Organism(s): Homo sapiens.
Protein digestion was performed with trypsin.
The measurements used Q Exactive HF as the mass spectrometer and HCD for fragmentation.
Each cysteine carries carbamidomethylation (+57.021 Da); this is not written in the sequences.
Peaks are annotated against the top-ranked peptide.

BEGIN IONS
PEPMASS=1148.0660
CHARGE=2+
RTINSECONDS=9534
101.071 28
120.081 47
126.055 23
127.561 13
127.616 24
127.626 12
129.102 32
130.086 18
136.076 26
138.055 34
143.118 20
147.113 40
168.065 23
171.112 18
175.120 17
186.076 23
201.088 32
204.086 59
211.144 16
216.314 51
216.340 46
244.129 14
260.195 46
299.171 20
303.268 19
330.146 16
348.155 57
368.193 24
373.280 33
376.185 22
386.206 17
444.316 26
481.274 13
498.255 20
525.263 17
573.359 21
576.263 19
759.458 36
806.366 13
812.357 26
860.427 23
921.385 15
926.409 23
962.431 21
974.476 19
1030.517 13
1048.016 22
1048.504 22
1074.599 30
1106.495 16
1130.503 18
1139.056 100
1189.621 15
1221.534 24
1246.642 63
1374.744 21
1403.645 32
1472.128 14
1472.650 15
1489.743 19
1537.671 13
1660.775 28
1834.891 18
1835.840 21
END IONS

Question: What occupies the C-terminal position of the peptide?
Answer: K (lysine).

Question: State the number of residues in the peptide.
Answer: The peptide is 21 residues long.

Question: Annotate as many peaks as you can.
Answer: 120.081 is imm. F | 129.102 is y(1)-18 | 130.086 is y(1)-17 | 147.113 is y(1) | 201.088 is b(2) | 244.129 is internal-DK | 260.195 is y(2) | 330.146 is b(3)-18 | 348.155 is b(3) | 373.280 is y(3) | 376.185 is internal-FLN(deam) | 444.316 is y(4) | 573.359 is y(5) | 576.263 is b(5) | 759.458 is y(7) | 806.366 is b(7) | 812.357 is b(15)(2+) | 860.427 is y(16)(2+) | 921.385 is b(8) | 926.409 is b(17)(2+) | 974.476 is y(18)(2+) | 1048.016 is y(19)(2+) | 1074.599 is y(10) | 1106.495 is b(10) | 1139.056 is precursor-18(2+) | 1189.621 is y(11) | 1221.534 is b(11) | 1246.642 is y(12) | 1374.744 is y(13) | 1403.645 is b(13)-18 | 1834.891 is y(17)

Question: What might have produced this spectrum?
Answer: EAFLN(deam)TEDKGDSLDSVEALIK (near certain, 99%)

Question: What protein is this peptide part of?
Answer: Spectrin alpha chain, non-erythrocytic 1 (SPTAN1, Q13813), residues 1465 to 1485.

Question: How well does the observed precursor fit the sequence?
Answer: By calculation the m/z is 1148.0656, which means an error of +0.4 ppm.